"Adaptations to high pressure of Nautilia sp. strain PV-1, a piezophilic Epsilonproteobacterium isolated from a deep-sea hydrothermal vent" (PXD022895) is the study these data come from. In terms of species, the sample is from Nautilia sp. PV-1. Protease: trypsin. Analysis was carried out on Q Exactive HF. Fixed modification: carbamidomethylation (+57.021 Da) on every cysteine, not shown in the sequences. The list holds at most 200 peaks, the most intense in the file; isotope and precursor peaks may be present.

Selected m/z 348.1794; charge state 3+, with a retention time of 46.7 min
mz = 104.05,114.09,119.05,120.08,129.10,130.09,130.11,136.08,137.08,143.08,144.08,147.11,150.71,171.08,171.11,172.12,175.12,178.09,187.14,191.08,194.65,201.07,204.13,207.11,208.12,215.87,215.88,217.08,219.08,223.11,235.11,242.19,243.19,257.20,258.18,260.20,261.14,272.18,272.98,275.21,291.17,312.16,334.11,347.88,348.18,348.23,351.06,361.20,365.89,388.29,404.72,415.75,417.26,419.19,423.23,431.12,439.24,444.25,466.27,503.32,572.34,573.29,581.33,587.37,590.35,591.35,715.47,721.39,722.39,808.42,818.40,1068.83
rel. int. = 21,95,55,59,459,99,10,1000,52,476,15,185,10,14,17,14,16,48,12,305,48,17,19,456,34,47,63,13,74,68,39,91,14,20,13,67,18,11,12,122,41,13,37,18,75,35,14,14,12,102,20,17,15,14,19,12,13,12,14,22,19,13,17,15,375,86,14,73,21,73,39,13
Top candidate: AYSMSDLKK [near certain]
Chemical formula: C45H75N11O15S | Calculated mass: 1041.5165 Da | Intensity explained: 73% | Cleavages seen: 7 of 8 | From protein: Elongation factor P (efp, B9L9K9) | Position in protein: 2-10 | Precursor neutral mass: 1041.516 Da | Residues whose order the peaks leave open: A1-Y2
Fragment assignments:
immonium M 104.05
y1-H2O 129.10
y1-NH3 130.09
y1-H2O iso1 130.11
immonium Y 136.08
immonium Y iso1 137.08
y1 147.11
internal SM-CO 191.08
y3(2+) 194.65
internal SM-H2O 201.07
a2 207.11
a2 iso1 208.12
internal SM 219.08
b2 235.11
internal LK 242.19
internal LK iso1 243.19
y2-H2O 257.20
y2-NH3 258.18
y2 275.21
internal MSD 334.11
precursor(3+) 348.18
y6(2+) 361.20
y3 388.29
y7(2+) 404.72
internal SDLK 444.25
y4 503.32
y5-H2O 572.34
y5 590.35
y5 iso1 591.35
y6 721.39
y6 iso1 722.39
y7 808.42